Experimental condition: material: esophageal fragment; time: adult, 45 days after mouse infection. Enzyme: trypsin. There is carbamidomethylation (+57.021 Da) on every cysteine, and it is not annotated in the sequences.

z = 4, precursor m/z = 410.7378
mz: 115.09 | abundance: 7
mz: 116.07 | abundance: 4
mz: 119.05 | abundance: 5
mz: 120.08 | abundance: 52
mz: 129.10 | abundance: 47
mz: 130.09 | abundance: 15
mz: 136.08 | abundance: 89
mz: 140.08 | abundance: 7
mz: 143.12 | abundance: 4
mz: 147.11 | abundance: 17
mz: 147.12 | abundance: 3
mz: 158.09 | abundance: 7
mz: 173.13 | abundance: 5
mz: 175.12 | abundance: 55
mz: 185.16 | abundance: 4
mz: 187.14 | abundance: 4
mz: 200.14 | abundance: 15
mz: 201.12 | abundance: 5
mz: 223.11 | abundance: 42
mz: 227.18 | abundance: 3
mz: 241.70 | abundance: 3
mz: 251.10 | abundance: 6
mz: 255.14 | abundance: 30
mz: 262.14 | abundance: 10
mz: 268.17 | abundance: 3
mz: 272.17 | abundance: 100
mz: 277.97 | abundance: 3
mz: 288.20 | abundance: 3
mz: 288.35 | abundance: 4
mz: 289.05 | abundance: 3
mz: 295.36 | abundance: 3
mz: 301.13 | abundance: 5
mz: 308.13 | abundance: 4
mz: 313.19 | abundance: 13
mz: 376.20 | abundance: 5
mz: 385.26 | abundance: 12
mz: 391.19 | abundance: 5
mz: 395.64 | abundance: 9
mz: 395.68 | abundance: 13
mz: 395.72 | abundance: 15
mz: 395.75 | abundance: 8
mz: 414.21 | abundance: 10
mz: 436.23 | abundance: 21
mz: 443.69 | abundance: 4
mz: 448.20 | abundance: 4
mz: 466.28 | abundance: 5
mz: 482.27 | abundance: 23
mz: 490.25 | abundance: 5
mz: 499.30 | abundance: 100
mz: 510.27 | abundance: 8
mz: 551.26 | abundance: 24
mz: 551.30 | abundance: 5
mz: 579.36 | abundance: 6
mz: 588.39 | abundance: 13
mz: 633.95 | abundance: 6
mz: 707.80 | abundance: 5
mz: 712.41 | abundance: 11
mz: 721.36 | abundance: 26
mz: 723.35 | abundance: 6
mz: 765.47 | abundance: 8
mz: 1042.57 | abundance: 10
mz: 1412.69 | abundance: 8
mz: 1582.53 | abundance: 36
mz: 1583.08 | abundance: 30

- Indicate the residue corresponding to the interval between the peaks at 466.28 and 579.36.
  The spacing of 113.08 matches leucine or isoleucine (L/I), whose residue mass is 113.08.

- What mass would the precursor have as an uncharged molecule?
  M = (m/z − 1.00728) × 4 = 1638.922 Da.

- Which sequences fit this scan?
  * KHTVLVSYGGVNIPR [99%]

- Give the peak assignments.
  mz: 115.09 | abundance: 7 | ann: ?
mz: 116.07 | abundance: 4 | ann: ?
mz: 119.05 | abundance: 5 | ann: ?
mz: 120.08 | abundance: 52 | ann: ?
mz: 129.10 | abundance: 47 | ann: ?
mz: 130.09 | abundance: 15 | ann: ?
mz: 136.08 | abundance: 89 | ann: Y immonium
mz: 140.08 | abundance: 7 | ann: ?
mz: 143.12 | abundance: 4 | ann: ?
mz: 147.11 | abundance: 17 | ann: ?
mz: 147.12 | abundance: 3 | ann: ?
mz: 158.09 | abundance: 7 | ann: y1-17
mz: 173.13 | abundance: 5 | ann: TV-28 internal
mz: 175.12 | abundance: 55 | ann: y1
mz: 185.16 | abundance: 4 | ann: ?
mz: 187.14 | abundance: 4 | ann: ?
mz: 200.14 | abundance: 15 | ann: ?
mz: 201.12 | abundance: 5 | ann: TV internal
mz: 223.11 | abundance: 42 | ann: SY-28 internal
mz: 227.18 | abundance: 3 | ann: ?
mz: 241.70 | abundance: 3 | ann: ?
mz: 251.10 | abundance: 6 | ann: SY internal
mz: 255.14 | abundance: 30 | ann: y2-17
mz: 262.14 | abundance: 10 | ann: ?
mz: 268.17 | abundance: 3 | ann: ?
mz: 272.17 | abundance: 100 | ann: y2
mz: 277.97 | abundance: 3 | ann: ?
mz: 288.20 | abundance: 3 | ann: ?
mz: 288.35 | abundance: 4 | ann: ?
mz: 289.05 | abundance: 3 | ann: ?
mz: 295.36 | abundance: 3 | ann: ?
mz: 301.13 | abundance: 5 | ann: ?
mz: 308.13 | abundance: 4 | ann: SYG internal
mz: 313.19 | abundance: 13 | ann: ?
mz: 376.20 | abundance: 5 | ann: ?
mz: 385.26 | abundance: 12 | ann: y3
mz: 391.19 | abundance: 5 | ann: ?
mz: 395.64 | abundance: 9 | ann: ?
mz: 395.68 | abundance: 13 | ann: ?
mz: 395.72 | abundance: 15 | ann: ?
mz: 395.75 | abundance: 8 | ann: ?
mz: 414.21 | abundance: 10 | ann: ?
mz: 436.23 | abundance: 21 | ann: ?
mz: 443.69 | abundance: 4 | ann: ?
mz: 448.20 | abundance: 4 | ann: ?
mz: 466.28 | abundance: 5 | ann: b4
mz: 482.27 | abundance: 23 | ann: y4-17
mz: 490.25 | abundance: 5 | ann: ?
mz: 499.30 | abundance: 100 | ann: y4
mz: 510.27 | abundance: 8 | ann: ?
mz: 551.26 | abundance: 24 | ann: ?
mz: 551.30 | abundance: 5 | ann: ?
mz: 579.36 | abundance: 6 | ann: b5
mz: 588.39 | abundance: 13 | ann: ?
mz: 633.95 | abundance: 6 | ann: ?
mz: 707.80 | abundance: 5 | ann: ?
mz: 712.41 | abundance: 11 | ann: y7
mz: 721.36 | abundance: 26 | ann: ?
mz: 723.35 | abundance: 6 | ann: ?
mz: 765.47 | abundance: 8 | ann: b7
mz: 1042.57 | abundance: 10 | ann: b10
mz: 1412.69 | abundance: 8 | ann: ?
mz: 1582.53 | abundance: 36 | ann: ?
mz: 1583.08 | abundance: 30 | ann: ?

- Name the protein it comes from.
  Filamin (A0A5K4E8T7), residues 900 to 914 (shared; other genes: 4).